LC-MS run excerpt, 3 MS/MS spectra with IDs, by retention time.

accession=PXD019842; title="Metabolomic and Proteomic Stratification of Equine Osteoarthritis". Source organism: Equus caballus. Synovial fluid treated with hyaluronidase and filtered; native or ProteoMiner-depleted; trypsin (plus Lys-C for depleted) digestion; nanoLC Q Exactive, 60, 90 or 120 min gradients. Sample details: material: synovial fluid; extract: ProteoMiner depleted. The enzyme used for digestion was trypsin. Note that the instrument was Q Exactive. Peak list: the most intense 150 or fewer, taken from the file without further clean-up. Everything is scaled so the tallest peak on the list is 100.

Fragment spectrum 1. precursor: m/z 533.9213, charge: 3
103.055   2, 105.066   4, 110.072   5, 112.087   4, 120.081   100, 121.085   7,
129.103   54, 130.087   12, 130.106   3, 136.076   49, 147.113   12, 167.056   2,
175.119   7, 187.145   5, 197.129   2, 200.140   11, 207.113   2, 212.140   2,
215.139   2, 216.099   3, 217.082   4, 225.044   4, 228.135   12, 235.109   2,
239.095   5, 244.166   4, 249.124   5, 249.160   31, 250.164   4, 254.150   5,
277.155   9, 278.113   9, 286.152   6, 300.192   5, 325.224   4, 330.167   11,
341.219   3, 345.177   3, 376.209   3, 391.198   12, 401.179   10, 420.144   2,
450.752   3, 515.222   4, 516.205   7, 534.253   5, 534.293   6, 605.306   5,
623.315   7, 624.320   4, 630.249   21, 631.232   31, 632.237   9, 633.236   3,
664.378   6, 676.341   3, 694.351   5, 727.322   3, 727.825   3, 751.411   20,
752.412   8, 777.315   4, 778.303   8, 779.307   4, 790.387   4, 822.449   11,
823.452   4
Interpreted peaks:
m/z 147.113: y1
m/z 664.378: y5
m/z 751.411: y6
m/z 376.209: y6²⁺
m/z 822.449: y7
m/z 286.152: b2
m/z 401.179: b3
m/z 516.205: b4
m/z 631.232: b5
m/z 778.303: b6
m/z 727.322: b12²⁺
m/z 129.103: y1-H2O
m/z 130.087: y1-NH3
m/z 207.113: SF-CO internal
m/z 235.109: SF internal
m/z 112.087: imm(R-NH3)
m/z 120.081: imm(F)
m/z 121.085: imm(F)+i
m/z 130.106: y1-H2O+i
m/z 632.237: b5+i
m/z 633.236: b5+2i
m/z 727.825: b12²⁺+i
m/z 752.412: y6+i
m/z 779.307: b6+i
m/z 823.452: y7+i
Peptide call: REN[+0.9840]DDFASFRVDK
Match confidence: 98%
Close rivals: none

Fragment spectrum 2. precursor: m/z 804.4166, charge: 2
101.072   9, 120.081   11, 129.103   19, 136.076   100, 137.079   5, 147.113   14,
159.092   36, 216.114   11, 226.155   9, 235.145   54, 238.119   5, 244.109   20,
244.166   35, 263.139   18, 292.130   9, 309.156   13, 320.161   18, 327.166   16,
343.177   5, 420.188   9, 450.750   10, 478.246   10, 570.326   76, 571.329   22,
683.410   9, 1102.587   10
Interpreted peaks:
m/z 147.113: y1
m/z 244.166: y2
m/z 570.326: y6
m/z 683.410: y7
m/z 1102.587: y10
m/z 263.139: b2
m/z 320.161: b3
m/z 129.103: y1-H2O
m/z 226.155: y2-H2O
m/z 235.145: a2
m/z 216.114: GW-CO internal
m/z 244.109: GW internal
m/z 292.130: YQ internal
m/z 327.166: PGTA internal
m/z 343.177: VGW internal
m/z 420.188: YQQ internal
m/z 101.072: imm(Q)
m/z 136.076: imm(Y)
m/z 159.092: imm(W)
m/z 137.079: imm(Y)+i
m/z 571.329: y6+i
Peptide call: YVGWYQQIPGTAPK
Match confidence: 99%
Close rivals: none

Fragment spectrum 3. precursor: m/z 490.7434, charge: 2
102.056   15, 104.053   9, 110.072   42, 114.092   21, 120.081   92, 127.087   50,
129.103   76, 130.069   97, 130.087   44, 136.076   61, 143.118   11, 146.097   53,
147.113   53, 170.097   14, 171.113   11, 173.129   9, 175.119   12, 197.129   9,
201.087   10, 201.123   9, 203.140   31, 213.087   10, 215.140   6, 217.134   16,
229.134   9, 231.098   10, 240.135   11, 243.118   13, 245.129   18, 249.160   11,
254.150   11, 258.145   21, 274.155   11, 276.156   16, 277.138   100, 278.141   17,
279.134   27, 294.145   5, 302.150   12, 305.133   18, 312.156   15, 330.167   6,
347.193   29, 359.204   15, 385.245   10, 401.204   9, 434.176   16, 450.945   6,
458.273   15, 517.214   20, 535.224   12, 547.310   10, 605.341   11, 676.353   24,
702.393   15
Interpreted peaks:
m/z 147.113: y1
m/z 276.156: y2
m/z 347.193: y3
m/z 547.310: y5
m/z 274.155: y5²⁺
m/z 676.353: y6
m/z 305.133: b2
m/z 434.176: b3
m/z 535.224: b4
m/z 129.103: y1-H2O
m/z 130.087: y1-NH3
m/z 258.145: y2-H2O
m/z 330.167: y3-NH3
m/z 517.214: b4-H2O
m/z 146.097: a1
m/z 277.138: a2
m/z 143.118: VA-CO internal
m/z 171.113: VA internal
m/z 173.129: TV-CO internal
m/z 201.087: AE internal
m/z 201.123: TV internal
m/z 213.087: ET-H2O internal
m/z 231.098: ET internal
m/z 401.204: ETVA internal
m/z 102.056: imm(E)
m/z 104.053: imm(M)
m/z 120.081: imm(F)
m/z 278.141: a2+i
Peptide call: [+26.0157]-FMETVAEK
Match confidence: 90%
Close rivals: none